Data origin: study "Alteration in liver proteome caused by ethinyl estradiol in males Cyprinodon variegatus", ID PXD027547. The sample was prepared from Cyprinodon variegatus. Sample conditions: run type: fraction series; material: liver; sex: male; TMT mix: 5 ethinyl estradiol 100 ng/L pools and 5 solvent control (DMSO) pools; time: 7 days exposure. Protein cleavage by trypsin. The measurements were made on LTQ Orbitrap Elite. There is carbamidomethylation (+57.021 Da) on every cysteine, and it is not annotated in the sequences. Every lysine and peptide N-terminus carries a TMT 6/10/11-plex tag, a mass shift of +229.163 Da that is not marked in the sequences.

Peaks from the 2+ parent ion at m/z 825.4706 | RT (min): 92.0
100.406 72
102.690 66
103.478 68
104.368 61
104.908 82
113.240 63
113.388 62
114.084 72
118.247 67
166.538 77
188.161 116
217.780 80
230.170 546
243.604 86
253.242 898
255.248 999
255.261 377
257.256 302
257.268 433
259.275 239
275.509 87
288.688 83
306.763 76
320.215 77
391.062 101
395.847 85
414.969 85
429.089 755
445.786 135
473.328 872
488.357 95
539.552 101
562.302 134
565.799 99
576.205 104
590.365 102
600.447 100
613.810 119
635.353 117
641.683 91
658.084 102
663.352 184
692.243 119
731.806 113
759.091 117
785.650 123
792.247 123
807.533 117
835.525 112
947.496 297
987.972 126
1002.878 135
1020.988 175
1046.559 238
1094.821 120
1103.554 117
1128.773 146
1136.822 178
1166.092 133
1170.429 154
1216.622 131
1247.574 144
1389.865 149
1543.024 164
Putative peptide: GSTSTLGGGVMPK (fairly confident)
PTMs: only the fixed ones | Elemental formula: C65[13C]8H126N16[15N]2O22S | Explained intensity: 20% | Bonds covered: 5 of 12 | Observed mass: 1648.927 Da | Residues whose order the peaks leave open: G1-S4, L6-G9, P12-K13
Annotated peaks:
y2 473.328
b4 562.302
b5 663.352
b9 947.496
b10 1046.559
a5 635.353
whole tag 230.170